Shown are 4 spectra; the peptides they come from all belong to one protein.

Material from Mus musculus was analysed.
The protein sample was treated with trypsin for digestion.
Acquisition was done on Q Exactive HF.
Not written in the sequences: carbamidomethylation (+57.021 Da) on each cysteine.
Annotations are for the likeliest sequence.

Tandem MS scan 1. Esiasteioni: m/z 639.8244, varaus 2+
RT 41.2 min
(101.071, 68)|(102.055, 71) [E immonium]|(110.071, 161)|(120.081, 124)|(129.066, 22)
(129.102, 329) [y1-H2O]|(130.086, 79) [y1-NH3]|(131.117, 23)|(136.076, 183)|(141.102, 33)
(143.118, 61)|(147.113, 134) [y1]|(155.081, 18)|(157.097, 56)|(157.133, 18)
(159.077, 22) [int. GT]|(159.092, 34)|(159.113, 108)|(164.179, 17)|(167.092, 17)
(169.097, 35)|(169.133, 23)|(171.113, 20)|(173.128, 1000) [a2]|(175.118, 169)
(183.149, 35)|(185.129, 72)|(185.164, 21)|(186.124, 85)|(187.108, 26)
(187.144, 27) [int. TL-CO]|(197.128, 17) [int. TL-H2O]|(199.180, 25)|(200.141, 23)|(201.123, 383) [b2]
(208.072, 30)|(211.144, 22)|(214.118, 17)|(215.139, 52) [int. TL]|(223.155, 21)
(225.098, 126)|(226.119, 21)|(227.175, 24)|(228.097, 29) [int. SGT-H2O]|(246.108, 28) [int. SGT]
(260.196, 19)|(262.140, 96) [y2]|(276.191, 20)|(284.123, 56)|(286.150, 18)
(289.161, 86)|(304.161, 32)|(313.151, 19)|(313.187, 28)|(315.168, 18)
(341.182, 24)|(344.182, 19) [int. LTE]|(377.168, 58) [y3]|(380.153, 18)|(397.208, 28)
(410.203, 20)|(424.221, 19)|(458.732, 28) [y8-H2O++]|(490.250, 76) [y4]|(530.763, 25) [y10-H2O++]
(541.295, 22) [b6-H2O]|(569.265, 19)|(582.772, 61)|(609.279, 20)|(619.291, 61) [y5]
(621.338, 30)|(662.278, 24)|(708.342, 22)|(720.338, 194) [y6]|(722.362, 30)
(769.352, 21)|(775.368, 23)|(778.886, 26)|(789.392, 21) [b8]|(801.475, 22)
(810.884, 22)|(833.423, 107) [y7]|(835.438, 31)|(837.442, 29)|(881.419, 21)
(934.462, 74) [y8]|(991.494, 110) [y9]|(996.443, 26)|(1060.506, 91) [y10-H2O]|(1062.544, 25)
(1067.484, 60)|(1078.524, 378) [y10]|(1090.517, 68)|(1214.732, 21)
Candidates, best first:
  SLSGTLTELDDK: 0.99

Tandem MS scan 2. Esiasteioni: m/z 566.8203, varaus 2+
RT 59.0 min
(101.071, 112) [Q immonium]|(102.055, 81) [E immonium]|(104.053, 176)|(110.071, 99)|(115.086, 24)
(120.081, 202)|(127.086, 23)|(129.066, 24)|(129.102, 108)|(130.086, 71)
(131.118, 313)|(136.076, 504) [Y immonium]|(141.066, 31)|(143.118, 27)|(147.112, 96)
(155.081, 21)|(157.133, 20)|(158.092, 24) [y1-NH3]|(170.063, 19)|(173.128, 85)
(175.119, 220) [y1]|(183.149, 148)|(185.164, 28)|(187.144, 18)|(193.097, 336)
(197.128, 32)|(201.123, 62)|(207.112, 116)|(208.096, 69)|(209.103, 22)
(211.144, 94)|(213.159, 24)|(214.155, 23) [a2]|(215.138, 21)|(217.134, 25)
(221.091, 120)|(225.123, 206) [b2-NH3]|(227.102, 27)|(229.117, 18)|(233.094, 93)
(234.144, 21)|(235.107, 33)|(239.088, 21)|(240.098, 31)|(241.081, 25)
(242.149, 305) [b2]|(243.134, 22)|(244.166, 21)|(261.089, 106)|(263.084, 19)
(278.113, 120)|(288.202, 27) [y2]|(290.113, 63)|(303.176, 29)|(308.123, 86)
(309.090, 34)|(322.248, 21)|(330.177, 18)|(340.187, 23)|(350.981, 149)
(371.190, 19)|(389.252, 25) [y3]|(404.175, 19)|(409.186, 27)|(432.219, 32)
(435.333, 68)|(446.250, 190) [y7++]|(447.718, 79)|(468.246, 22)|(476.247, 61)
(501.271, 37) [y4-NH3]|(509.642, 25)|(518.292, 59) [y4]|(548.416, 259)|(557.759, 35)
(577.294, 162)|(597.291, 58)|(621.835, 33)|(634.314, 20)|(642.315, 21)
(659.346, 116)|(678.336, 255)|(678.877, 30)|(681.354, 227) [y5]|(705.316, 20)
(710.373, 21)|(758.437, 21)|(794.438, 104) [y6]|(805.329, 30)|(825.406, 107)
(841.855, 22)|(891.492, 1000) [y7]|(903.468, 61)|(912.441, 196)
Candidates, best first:
  LQPLYETLR: 0.99

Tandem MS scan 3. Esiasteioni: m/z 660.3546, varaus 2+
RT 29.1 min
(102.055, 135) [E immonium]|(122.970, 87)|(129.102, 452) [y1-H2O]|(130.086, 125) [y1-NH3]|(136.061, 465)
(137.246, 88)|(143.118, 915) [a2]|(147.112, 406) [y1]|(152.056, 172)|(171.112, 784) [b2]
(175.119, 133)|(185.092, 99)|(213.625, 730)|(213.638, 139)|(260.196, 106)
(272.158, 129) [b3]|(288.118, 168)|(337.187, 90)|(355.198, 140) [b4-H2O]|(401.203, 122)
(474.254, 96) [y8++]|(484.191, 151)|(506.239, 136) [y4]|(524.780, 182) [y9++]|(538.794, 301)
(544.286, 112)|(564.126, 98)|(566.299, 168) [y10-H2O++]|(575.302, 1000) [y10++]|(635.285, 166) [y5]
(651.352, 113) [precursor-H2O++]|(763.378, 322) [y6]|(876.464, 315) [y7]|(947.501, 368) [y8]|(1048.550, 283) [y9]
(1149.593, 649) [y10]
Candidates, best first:
  AVTTALKEETEK: 0.99

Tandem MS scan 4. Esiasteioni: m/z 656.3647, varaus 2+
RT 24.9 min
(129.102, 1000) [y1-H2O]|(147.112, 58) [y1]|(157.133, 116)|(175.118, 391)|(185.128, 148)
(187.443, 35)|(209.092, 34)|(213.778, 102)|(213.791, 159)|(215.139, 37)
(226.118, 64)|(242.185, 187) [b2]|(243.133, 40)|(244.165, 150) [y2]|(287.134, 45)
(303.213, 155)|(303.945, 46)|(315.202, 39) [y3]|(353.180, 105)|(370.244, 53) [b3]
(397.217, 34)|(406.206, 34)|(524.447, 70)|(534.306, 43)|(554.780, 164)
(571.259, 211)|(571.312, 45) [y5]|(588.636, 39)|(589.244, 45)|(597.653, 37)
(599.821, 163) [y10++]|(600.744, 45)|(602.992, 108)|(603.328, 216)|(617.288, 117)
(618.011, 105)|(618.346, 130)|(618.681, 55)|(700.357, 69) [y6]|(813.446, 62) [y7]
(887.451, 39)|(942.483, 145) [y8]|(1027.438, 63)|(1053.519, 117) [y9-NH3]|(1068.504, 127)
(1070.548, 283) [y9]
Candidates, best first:
  LKQEIEQQAPK: 0.99

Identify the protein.
Dystonin (Dst, Q91ZU6).